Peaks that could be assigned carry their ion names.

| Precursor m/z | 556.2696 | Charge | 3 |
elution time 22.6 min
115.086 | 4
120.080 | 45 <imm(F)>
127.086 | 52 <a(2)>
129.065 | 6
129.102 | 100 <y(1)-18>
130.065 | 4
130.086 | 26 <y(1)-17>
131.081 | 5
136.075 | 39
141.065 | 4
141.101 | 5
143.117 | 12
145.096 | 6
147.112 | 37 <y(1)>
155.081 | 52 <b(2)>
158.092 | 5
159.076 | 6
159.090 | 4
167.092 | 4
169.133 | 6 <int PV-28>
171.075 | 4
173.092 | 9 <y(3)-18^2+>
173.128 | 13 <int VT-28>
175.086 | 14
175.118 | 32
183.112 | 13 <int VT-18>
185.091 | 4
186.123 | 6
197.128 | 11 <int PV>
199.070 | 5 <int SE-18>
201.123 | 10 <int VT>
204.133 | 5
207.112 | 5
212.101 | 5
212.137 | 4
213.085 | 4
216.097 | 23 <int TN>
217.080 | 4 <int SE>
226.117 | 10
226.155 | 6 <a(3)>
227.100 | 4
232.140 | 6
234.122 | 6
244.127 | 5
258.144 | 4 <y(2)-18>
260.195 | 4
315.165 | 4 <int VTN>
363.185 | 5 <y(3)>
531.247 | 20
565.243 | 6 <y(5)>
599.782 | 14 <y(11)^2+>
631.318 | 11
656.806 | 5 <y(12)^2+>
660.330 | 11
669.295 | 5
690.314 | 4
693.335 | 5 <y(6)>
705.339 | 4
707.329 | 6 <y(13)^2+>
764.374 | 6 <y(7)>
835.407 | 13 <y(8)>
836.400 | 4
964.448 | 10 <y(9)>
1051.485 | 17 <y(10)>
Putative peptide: GPVTNFSEAAKSDSEK
Conf.: 99%
Other candidates: n/a
PTMs: none
Elemental formula: C70H111N19O28
Calculated mass: 1665.7846 Da
Precursor error: +1.4 ppm
Matched intensity: 65%
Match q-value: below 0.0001
Source protein: glutamate-1-semialdehyde 2,1-aminomutase (PTTT1_LOCUS9835, A0A8J9S1V9)
Location: 349-364
Protein's organism: Phaeodactylum tricornutum
Measured neutral mass: 1665.787 Da
Order not fixed by the main ion series: G1-P2, S12-D13, S14-E15

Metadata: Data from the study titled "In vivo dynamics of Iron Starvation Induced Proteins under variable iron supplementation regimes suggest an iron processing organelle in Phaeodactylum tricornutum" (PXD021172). The material is from Phaeodactylum tricornutum. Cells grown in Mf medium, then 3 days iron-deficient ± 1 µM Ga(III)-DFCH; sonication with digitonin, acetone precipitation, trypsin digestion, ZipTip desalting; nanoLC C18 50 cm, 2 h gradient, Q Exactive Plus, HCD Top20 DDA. Sample conditions: material: cells. Digestion enzyme: trypsin. MS used: Q Exactive Plus.